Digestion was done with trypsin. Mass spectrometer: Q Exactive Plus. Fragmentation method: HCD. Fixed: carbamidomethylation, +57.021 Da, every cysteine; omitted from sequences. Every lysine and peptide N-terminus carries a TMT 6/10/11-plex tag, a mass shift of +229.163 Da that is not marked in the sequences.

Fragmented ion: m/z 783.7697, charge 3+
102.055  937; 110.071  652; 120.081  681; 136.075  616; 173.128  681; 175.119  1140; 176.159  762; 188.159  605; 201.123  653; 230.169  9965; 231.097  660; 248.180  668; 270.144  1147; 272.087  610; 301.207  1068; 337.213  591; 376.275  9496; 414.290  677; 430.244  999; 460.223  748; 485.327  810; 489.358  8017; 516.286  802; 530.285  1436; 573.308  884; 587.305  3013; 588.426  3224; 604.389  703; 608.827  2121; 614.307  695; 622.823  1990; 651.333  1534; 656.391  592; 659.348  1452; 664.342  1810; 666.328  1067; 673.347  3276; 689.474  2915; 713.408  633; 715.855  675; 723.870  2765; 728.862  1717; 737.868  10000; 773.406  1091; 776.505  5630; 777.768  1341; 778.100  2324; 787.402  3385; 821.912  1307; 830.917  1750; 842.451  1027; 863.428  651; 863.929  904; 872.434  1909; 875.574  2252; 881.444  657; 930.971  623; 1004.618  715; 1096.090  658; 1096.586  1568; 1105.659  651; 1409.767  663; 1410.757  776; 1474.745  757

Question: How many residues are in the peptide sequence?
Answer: Its length is 18 residues.

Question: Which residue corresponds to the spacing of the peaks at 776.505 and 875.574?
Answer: A gap of 99.069 fits valine (V), residue mass 99.068.

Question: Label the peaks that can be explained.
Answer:
m/z 376.275: y1
m/z 489.358: y2
m/z 588.426: y3
m/z 689.474: y4
m/z 776.505: y5
m/z 875.574: y6
m/z 1004.618: y7
m/z 1105.659: y8
m/z 337.213: b4^2
m/z 430.244: b6^2
m/z 530.285: b8^2
m/z 587.305: b9^2
m/z 622.823: b10^2
m/z 673.347: b11^2
m/z 737.868: b12^2
m/z 787.402: b13^2
m/z 830.917: b14^2
m/z 881.444: b15^2
m/z 930.971: b16^2
m/z 656.391: b4-17
m/z 713.408: b5-17
m/z 842.451: b6-17
m/z 614.307: b10-17^2
m/z 664.342: b11-18^2
m/z 728.862: b12-18^2
m/z 821.912: b14-18^2
m/z 872.434: b15-18^2
m/z 777.768: prec-18^3
m/z 778.100: prec-17^3
m/z 173.128: int(SL-28)
m/z 201.123: int(SL)
m/z 231.097: int(TE)
m/z 102.055: immonium E
m/z 230.169: intact tag

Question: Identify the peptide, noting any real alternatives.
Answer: {"SSLRGEAENATEVSTVLK": "99%"}

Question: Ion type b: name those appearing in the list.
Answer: b4, b6, b8, b9, b10, b11, b12, b13, b14, b15 and b16.